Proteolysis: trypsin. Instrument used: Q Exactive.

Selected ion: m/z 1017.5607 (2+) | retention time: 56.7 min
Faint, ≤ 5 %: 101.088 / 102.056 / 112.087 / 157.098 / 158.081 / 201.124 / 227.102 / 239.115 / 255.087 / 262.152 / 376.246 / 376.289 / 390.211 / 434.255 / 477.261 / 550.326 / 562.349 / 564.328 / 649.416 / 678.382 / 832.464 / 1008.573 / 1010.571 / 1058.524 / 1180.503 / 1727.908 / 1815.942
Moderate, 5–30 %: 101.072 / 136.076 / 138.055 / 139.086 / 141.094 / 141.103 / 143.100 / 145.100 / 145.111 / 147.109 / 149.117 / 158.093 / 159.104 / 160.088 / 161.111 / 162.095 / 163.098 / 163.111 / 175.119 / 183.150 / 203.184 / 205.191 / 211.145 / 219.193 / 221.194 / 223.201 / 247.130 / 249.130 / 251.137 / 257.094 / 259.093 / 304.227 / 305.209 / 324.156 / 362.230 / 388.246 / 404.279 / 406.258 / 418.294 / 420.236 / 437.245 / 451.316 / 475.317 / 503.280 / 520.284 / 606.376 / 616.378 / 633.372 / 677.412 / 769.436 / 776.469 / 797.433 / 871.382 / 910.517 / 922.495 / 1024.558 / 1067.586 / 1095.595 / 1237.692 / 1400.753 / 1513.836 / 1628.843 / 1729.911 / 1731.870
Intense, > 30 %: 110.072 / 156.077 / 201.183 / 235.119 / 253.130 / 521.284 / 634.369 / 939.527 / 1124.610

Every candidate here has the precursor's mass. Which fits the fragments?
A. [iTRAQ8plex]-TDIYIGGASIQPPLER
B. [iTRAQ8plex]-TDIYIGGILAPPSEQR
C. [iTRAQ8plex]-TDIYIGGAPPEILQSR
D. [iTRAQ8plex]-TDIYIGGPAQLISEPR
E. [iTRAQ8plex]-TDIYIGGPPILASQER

C
A count of matched b and y ions gives 16 for A, 14 for B, 19 for C, 14 for D and 14 for E.

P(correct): 0.99
Explained peaks: 101.072 imm. Q; 102.056 imm. E; 112.087 imm. R-17; 136.076 imm. Y; 158.093 y1-17; 175.119 y1; 262.152 y2; 324.156 int PPE; 390.211 y3; 406.258 b1; 503.280 b2-18; 521.284 b2; 550.326 int PPEIL; 606.376 a3; 616.378 y5; 634.369 b3; 678.382 int PPEILQ; 769.436 a4; 797.433 b4; 910.517 b5; 922.495 y8-17; 939.527 y8; 1008.573 parent-18^2+; 1010.571 y9; 1024.558 b7; 1067.586 y10; 1095.595 b8; 1124.610 y11; 1237.692 y12; 1400.753 y13; 1513.836 y14; 1628.843 y15